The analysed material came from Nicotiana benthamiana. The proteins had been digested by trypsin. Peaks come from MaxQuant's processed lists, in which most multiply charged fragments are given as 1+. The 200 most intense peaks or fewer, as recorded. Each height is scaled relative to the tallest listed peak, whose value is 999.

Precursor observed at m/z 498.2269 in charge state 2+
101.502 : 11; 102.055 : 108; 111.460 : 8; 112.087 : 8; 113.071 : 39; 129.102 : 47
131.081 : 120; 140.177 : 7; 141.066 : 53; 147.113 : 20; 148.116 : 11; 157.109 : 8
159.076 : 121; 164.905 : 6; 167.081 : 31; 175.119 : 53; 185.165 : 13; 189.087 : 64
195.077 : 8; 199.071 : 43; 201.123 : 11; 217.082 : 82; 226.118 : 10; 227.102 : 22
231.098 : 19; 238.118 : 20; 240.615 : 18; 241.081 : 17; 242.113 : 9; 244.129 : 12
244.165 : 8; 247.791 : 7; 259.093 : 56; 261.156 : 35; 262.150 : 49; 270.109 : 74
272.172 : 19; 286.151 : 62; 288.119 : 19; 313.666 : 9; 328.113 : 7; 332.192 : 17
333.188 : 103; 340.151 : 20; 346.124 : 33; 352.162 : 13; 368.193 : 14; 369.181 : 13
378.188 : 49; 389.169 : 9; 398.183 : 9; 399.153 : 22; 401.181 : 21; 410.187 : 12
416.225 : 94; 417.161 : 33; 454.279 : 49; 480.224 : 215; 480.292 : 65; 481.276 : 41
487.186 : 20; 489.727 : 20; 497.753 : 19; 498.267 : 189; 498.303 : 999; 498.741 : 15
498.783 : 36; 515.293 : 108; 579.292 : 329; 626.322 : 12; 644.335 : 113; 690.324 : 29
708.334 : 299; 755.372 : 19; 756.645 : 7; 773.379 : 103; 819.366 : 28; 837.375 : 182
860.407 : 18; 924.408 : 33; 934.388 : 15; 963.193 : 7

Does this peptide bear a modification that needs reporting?
Modified: yes (oxidation on M6).

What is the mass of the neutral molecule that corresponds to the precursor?
The m/z less the proton mass (1.00728), all multiplied by 2, is 994.439 Da.

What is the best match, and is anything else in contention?
ASEEVM(+15.99)ASR
Reliability: high
Other possibilities: -

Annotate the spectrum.
579.292 -> y5; 708.334 -> y6; 480.224 -> y4; 837.375 -> y7; 159.076 -> b2; 131.081 -> a2; 644.335 -> y6-64; 102.055 -> E immonium; 515.293 -> y5-64; 773.379 -> y7-64; 333.188 -> y3; 416.225 -> y4-64; 217.082 -> SE internal; 270.109 -> b3-18; 189.087 -> SE-28 internal; 259.093 -> EE internal; 141.066 -> b2-18; 175.119 -> y1; 262.150 -> y2; 199.071 -> SE-18 internal; 346.124 -> SEE internal; 417.161 -> b4; 924.408 -> y8; 690.324 -> y6-18; 819.366 -> y7-18; 399.153 -> b4-18; 231.098 -> EE-28 internal; 288.119 -> b3; 860.407 -> y8-64; 240.615 -> y4^2+; 241.081 -> EE-18 internal; 410.187 -> y7-18^2+; 389.169 -> a4; 112.087 -> R-17 immonium; 157.109 -> y1-18; 328.113 -> SEE-18 internal

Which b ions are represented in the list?
b2, b3 and b4.

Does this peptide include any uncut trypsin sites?
Missed sites: 0.

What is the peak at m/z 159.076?
At m/z 159.076 the ion is b2, which denotes the first 2 residues (AS), charge 1+.